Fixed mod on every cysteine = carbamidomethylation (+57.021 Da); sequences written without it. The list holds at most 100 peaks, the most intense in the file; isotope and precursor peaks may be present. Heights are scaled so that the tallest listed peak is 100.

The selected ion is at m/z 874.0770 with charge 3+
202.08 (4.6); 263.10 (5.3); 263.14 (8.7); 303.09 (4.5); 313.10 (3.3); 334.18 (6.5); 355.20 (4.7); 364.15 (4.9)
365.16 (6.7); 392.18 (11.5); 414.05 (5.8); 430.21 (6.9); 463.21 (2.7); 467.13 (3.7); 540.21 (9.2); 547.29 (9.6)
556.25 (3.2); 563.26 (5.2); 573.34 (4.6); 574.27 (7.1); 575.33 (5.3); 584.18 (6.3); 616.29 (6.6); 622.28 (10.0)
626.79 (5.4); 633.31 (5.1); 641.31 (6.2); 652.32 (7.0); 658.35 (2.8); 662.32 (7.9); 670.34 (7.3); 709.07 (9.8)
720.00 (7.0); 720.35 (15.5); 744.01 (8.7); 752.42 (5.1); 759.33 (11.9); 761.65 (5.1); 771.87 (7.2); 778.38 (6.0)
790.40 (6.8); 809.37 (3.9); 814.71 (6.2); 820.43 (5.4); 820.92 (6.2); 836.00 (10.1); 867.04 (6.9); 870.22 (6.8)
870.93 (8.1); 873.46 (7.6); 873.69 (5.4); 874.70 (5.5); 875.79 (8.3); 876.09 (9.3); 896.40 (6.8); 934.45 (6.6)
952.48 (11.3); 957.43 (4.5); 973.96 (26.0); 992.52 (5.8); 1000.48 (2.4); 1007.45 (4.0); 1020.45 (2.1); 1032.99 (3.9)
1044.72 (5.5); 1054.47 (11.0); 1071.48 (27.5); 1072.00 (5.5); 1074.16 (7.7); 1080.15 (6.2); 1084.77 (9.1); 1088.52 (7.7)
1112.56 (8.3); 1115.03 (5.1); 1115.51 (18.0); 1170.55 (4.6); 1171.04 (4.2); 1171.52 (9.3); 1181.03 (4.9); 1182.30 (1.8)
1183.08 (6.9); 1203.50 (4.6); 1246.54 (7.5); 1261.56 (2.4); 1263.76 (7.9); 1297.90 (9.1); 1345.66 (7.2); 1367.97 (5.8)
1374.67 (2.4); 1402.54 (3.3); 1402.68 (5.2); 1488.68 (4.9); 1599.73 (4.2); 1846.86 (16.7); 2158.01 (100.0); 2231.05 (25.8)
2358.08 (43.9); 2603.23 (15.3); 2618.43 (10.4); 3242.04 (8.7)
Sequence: VYEAPDVMNLSQWSLQHEVSCK (prob. 90%)
Calculated mass: 2619.2098 Da
Precursor mass error: -0.2 ppm
Cleavages seen: 8 of 21
Protein match: Nucleoporin SEH1 (Seh1l, Q8R2U0)
Residues: 141-162
Observed mass: 2619.209 Da
Order not shown by the fragments: V1-Y2, P5-V7, M8-L10, S11-S14, L15-Q16, E18-K22
Annotated peaks:
263.14  b2+
364.15  internal-YEA
392.18  b3+
463.21  b4+
622.28  y5+
759.33  y6+
1000.48  y8+
1115.03  y19++
1115.51  b10-NH3+
1170.55  y20-H2O++
1488.68  y12+
1846.86  y15+
2158.01  y18+
2358.08  y20+

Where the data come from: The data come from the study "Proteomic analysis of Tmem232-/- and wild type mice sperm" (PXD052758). The sample was taken from Mus musculus. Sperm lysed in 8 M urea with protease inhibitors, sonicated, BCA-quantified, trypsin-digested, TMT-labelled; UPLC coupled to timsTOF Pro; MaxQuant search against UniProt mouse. The enzyme used for digestion was trypsin. Spectra were acquired on timsTOF Pro. Fragment m/z values are singly charged equivalents where a charge could be assigned, and as recorded otherwise.